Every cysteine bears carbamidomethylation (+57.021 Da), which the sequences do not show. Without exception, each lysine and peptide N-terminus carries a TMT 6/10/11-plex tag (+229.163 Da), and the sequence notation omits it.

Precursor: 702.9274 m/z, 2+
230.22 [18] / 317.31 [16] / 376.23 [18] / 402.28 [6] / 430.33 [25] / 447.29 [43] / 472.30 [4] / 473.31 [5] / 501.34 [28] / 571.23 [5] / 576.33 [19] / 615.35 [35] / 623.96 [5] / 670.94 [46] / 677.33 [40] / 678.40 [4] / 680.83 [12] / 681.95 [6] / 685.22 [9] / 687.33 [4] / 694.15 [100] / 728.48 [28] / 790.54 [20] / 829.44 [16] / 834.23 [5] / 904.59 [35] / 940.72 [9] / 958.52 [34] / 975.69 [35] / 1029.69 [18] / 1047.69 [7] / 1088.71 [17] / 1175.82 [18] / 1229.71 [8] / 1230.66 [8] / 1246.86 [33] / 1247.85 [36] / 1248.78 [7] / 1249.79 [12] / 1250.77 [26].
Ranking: {"SLANLTEAK": "very strong"}
Modifications: only the fixed ones
Calculated mass: 1403.8390 Da
Explained intensity: 66%
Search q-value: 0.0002
Source protein: 3-ketodihydrosphingosine reductase (PAPYR_7502, A0ABQ8UCV7)
Position in protein: 183-191
Species: Paratrimastix pyriformis
Precursor neutral mass: 1403.840 Da
Ion assignments: {"y1": 376.23, "y2": 447.29, "y3": 576.33, "y4": 677.33, "y5": 790.54, "y6": 904.59, "y7": 975.69, "y8": 1088.71, "b1": 317.31, "b2": 430.33, "b3": 501.34, "b4": 615.35, "b5": 728.48, "b6": 829.44, "b7": 958.52, "b8": 1029.69, "a2": 402.28, "a3": 473.31, "precursor-H2O²⁺": 694.15, "y4 isotope": 678.40}

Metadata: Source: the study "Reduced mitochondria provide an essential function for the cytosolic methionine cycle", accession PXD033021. Species sampled: Paratrimastix pyriformis. Sample conditions: material: cells; tmt channels: differential centrifugation subcellular fractions (LOPIT). Digestion: trypsin. These are CID spectra acquired on Orbitrap Fusion. Fragment tolerance: 0.5 m/z.